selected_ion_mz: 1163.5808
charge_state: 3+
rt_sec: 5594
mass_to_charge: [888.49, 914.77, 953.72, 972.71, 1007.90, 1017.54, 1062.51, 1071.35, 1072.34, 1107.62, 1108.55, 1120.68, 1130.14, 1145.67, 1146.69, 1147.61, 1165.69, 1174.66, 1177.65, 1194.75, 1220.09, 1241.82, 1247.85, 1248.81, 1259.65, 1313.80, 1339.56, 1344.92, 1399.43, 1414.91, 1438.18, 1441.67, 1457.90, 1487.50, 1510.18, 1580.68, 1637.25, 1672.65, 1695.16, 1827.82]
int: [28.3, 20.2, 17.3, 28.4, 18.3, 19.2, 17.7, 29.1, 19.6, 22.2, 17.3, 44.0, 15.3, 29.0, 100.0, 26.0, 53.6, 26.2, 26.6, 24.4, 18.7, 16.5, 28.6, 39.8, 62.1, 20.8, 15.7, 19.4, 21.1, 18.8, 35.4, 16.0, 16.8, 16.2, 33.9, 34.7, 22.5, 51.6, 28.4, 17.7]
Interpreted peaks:
b(18)++	914.77
y(10)+	972.71
y(24)++	1194.75
y(13)+	1247.85
b(13)+	1313.80
y(27)++	1344.92
b(14)+	1441.67
Proposed peptide: VGDTVSIEDGQLVQGTIDEDAVGAFGGEIVDALAK
Reliability: 0.90
Modified residues: none | Formula: C150H242N38O57 | Calculated monoisotopic mass: 3487.7206 Da | Mass error: -0.0 ppm | Matched intensity: 14% | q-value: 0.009

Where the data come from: The sample was obtained from Haloferax volcanii. Experimental condition: strain: H66; genotype: wild type; material: cells; extract: cytosolic fraction; medium: Hv-Ca medium with uracil; time: exponential phase (OD650 0.6-0.74). For digestion, trypsin was used. MS/MS on LTQ Orbitrap Velos, fragmentation by CID. Fragments were measured at unit resolution, so match them within 0.5 m/z.